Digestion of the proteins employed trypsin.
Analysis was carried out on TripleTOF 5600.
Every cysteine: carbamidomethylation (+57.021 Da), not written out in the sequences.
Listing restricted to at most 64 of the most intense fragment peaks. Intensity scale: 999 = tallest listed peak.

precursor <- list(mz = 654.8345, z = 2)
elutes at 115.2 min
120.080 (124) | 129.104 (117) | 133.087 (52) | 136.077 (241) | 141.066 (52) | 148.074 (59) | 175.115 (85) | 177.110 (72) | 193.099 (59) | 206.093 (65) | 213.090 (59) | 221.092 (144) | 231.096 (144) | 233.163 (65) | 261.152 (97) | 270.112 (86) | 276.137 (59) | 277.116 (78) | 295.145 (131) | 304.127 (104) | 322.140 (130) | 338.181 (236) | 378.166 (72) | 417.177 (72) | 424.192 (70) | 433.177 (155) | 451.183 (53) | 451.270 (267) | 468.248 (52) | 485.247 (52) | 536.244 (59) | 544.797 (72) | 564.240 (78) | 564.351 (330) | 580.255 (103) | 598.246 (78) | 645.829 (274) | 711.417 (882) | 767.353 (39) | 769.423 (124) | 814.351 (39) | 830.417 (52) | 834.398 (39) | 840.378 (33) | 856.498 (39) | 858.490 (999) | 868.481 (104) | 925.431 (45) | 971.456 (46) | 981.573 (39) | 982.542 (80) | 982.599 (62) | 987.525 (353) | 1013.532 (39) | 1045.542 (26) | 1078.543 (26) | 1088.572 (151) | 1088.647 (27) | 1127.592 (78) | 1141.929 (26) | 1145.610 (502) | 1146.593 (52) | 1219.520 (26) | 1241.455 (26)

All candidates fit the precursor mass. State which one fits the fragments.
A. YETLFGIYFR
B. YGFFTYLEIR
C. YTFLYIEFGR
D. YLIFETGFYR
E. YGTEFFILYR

It's E: YGTEFFILYR. Matching b and y ions: 2 for A, 4 for B, 1 for C, 3 for D and 13 for E.

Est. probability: 99%
Matched peaks: 120.080 is immonium F; 136.077 is immonium Y; 193.099 is a2+; 221.092 is b2+; 231.096 is internal-TE; 277.116 is internal-EF; 295.145 is internal-FF; 304.127 is b3-H2O+; 322.140 is b3+; 338.181 is y2+; 378.166 is internal-TEF; 433.177 is b4-H2O+; 451.183 is b4+; 451.270 is y3+; 544.797 is y8++; 564.351 is y4+; 598.246 is b5+; 645.829 is prec-H2O++; 711.417 is y5+; 840.378 is b7-H2O+; 858.490 is y6+; 987.525 is y7+; 1088.572 is y8+; 1127.592 is y9-H2O+; 1145.610 is y9+